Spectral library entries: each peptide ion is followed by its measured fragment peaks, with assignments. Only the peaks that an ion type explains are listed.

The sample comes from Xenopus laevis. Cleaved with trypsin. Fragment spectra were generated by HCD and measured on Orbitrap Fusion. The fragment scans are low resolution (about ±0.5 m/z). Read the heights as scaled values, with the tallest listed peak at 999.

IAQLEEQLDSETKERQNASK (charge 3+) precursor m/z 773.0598
```
• 129.20: 227 "y1-H2O"
• 147.02: 196 "y1"
• 157.16: 128 "a2 or b3^2"
• 185.12: 104 "b2"
• 313.09: 243 "b3"
• 398.27: 49 "a4"
• 529.18: 84 "y5-H2O"
• 639.75: 64 "y11^2"
• 687.86: 69 "y12-H2O^2"
• 697.18: 189 "y12^2"
• 705.85: 404 "y18-H2O^3"
• 753.37: 314 "y13^2"
• 817.19: 236 "y14^2"
• 873.06: 138 "y15-H2O^2"
• 881.99: 554 "y15^2"
• 946.28: 474 "y16^2"
• 994.09: 182 "y17-H2O^2"
• 1003.07: 999 "y17^2"
• 1067.23: 279 "y18^2"
• 1102.65: 541 "y19^2"
• 1277.62: 57 "y11"
• 1392.50: 51 "y12"
```
Confidence: almost certain, 99%

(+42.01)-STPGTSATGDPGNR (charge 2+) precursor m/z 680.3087
```
• 175.09: 97 "y1"
• 213.08: 105 "b2-H2O"
• 385.02: 47 "b4"
• 443.13: 999 "y4"
• 444.21: 131 "y4 M+1"
• 486.03: 45 "b5"
• 556.35: 165 "y12-H2O^2"
• 565.21: 263 "y12^2"
• 615.29: 142 "y6"
• 671.46: 104 "precursor-H2O^2"
• 716.11: 189 "y7"
• 787.33: 194 "y8"
• 788.22: 53 "y8 M+1"
• 874.38: 131 "y9"
• 875.21: 60 "y9 M+1"
• 975.37: 50 "y10"
• 1032.26: 84 "y11"
• 1111.37: 39 "y12-H2O"
• 1129.41: 75 "y12"
```
Confidence: almost certain, 99%

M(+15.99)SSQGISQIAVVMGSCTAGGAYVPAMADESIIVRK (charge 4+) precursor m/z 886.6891
```
• 129.09: 258 "y1-H2O"
• 136.01: 467 "immonium Y"
• 235.09: 162 "b2"
• 474.68: 448 "b9^2"
• 510.35: 402 "b10^2"
• 515.27: 178 "y4"
• 581.37: 131 "y10^2"
• 620.31: 295 "b6"
• 665.42: 699 "y12^2"
• 715.39: 201 "y6 or y13^2"
• 796.44: 149 "y14^2"
• 835.40: 270 "b8"
• 889.44: 409 "y17^2"
• 975.51: 354 "y19^2 or y29^3"
• 1019.54: 252 "b10"
• 1070.11: 182 "y21^2"
• 1098.67: 320 "y22^2"
• 1213.58: 153 "y24^2"
• 1329.58: 999 "y12"
• 1330.59: 997 "y12 M+1"
```
Confidence: almost certain, 99%